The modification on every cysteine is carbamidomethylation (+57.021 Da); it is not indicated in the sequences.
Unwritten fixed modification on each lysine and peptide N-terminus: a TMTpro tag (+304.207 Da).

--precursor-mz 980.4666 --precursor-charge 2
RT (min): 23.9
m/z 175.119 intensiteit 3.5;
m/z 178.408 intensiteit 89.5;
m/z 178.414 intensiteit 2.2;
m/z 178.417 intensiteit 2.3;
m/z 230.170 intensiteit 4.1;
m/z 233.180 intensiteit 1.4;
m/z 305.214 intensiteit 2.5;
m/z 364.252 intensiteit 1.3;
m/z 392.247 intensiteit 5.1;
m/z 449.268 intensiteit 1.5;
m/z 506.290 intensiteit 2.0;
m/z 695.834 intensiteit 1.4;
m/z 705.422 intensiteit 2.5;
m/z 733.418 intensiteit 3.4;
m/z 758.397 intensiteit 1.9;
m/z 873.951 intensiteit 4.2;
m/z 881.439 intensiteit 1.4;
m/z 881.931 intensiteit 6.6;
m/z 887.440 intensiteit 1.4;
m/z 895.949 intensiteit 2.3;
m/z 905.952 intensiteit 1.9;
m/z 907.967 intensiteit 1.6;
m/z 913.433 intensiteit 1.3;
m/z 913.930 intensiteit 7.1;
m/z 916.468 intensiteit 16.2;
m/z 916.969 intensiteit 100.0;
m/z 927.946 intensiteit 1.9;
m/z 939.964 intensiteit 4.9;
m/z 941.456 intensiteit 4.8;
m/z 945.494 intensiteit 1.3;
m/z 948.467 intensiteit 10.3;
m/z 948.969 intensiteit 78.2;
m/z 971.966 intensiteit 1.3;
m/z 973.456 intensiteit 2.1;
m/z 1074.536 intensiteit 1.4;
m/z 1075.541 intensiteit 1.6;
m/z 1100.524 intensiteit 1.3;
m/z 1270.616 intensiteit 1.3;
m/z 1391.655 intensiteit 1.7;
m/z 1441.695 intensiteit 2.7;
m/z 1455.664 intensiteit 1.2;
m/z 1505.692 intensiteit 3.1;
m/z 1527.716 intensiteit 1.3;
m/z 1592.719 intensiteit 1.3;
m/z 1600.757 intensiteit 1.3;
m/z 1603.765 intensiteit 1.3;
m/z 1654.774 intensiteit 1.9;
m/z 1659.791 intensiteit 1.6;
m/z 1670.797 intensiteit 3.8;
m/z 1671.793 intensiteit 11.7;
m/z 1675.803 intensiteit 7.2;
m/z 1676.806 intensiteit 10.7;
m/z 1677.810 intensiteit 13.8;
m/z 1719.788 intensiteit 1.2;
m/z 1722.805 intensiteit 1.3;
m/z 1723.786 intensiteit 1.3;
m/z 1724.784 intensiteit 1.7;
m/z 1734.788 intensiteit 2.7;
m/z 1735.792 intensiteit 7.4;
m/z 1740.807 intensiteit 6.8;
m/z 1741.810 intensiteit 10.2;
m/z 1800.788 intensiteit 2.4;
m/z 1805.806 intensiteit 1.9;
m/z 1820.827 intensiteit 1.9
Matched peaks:
* 175.119 = y_1 +R
* 392.247 = b_1 +S
* 449.268 = b_2 +G
* 506.290 = b_3 +G
* 733.418 = b_6 +GGL
* 758.397 = y_7-CH4SO
* 887.440 = y_8-CH4SO
* 945.494 = b_8-CH4SO
* 1074.536 = b_9-CH4SO
* 364.252 = a_1
* 705.422 = a_6
* 948.467 = p-CH4SO²⁺
* 305.214 = intact tag
* 1075.541 = b_9-CH4SO M+1
Possible peptides:
#1 SGGGGLM(+15.99)EEM(+15.99)NAMLAR | toss-up, 40%
#2 SGGGGLM(+15.99)EEMNAM(+15.99)LAR | long shot, 35%
#3 SGGGGLMEEM(+15.99)NAM(+15.99)LAR | long shot, 15%
Protein: Vasodilator-stimulated phosphoprotein (VASP, P50552)
Protein positions: 258-273

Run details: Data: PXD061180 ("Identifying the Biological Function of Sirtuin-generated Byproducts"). organism=Homo sapiens. The sample: strain: HCT116; material: cell lysate; extract: soluble fraction after 48-58 °C heat gradient; multiplexed treatments: water control, O-acetyl-ADP-ribose, ADP-ribose, nicotinamide, NAD, AMP (1 mM each). Proteins were subjected to digestion with trypsin. Fragmentation by HCD; spectra measured on Orbitrap Fusion Lumos.